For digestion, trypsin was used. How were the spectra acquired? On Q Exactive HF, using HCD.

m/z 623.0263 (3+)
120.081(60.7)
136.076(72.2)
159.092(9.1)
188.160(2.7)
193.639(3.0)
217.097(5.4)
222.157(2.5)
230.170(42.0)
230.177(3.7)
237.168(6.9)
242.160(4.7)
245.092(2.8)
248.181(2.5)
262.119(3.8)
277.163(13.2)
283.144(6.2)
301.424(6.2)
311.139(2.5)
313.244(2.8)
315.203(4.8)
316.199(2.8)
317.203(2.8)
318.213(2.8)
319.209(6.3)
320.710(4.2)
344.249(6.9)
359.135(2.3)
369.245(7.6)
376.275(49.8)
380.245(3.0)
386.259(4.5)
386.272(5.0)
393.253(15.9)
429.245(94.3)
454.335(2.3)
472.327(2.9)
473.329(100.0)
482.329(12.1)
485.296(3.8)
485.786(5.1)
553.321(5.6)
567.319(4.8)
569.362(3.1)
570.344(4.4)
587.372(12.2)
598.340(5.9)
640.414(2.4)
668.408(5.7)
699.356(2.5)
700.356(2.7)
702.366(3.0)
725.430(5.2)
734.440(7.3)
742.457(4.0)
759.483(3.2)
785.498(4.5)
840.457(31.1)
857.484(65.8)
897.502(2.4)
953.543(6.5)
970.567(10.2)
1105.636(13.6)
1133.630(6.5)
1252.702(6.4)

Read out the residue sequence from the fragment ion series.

The uncharged mass of the precursor at m/z 623.0263 (3+) is 1866.057 Da.

Starting from water plus a proton (19.018), the y series reads from the C-terminus:
y1 376.275: +357.257 = K(+229.16)
y2 473.329: +97.054 = P
y3 587.372: +114.043 = N
y4 734.440: +147.068 = F
y5 897.502: +163.062 = Y
Subtract the last y ion from the whole peptide (MH+): 969.56 = a gap that this step does not resolve

b ions, from the N-terminus, starting at a proton (1.007):
b1 386.272: +385.265 = R with the terminal +229.16
b(n) 742.457: +356.185 = a gap that this step does not resolve
b(n) 857.484: +115.027 = D
b(n) 970.567: +113.083 = L/I
b(n) 1133.630: +163.063 = Y

These singly charged ions give only part of the sequence: (tmt)-R[356.185]DLYFNPK(tmt). L stands for leucine or isoleucine, which have the same mass.

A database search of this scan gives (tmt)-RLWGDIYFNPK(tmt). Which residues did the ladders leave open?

Gap 356.185 -> LWG (356.185)
Calculated mass 1866.056 Da; observed 1866.057 Da.

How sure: 99%
Marked peaks:
120.081 → Imm-F
136.076 → Imm-Y
159.092 → Imm-W
193.639 → b1^2+
230.170 → whole tag
237.168 → y2^2+
262.119 → internal-FN
283.144 → internal-YF-CO
311.139 → internal-YF
359.135 → internal-WGD
376.275 → y1
386.272 → b1
429.245 → b5^2+
473.329 → y2
482.329 → b2-NH3
485.786 → b6^2+
567.319 → b7^2+
569.362 → y3-H2O
570.344 → y3-NH3
587.372 → y3
668.408 → b3-NH3
725.430 → b4-NH3
734.440 → y4
742.457 → b4
840.457 → b5-NH3
857.484 → b5
897.502 → y5
953.543 → b6-NH3
970.567 → b6
1105.636 → a7
1133.630 → b7